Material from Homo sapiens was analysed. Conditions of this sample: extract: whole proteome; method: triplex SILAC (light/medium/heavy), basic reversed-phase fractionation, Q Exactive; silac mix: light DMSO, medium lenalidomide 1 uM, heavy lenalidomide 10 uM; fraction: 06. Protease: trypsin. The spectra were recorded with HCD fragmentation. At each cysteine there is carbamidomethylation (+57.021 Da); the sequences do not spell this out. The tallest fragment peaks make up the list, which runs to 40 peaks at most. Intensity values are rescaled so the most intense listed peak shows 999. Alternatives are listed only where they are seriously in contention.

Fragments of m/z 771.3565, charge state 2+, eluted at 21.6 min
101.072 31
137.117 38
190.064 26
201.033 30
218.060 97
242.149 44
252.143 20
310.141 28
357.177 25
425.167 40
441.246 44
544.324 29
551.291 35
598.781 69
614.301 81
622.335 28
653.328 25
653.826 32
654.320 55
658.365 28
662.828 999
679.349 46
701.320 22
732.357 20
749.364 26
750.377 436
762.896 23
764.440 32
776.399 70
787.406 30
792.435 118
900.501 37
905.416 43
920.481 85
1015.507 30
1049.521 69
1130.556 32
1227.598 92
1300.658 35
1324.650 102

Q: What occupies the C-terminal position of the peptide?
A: Lysine, i.e. K.

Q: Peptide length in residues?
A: Peptide length = 14 residues.

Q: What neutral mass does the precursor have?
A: 1540.698 Da [(m/z − 1.00728) × 2].

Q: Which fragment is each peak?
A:
544.324  y5
658.365  y6 +N
787.406  y7 +E
900.501  y8 +I
1015.507  y9 +D
1130.556  y10 +D
1227.598  y11 +P
614.301  y11^2+
1324.650  y12 +P
662.828  y12^2+
218.060  b2 +GC
653.826  y12-18^2+
654.320  y12-17^2+
190.064  a2
310.141  PPD internal
357.177  IEN internal
425.167  PPDD internal

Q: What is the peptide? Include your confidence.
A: GCPPDDIENPRGSK 0.99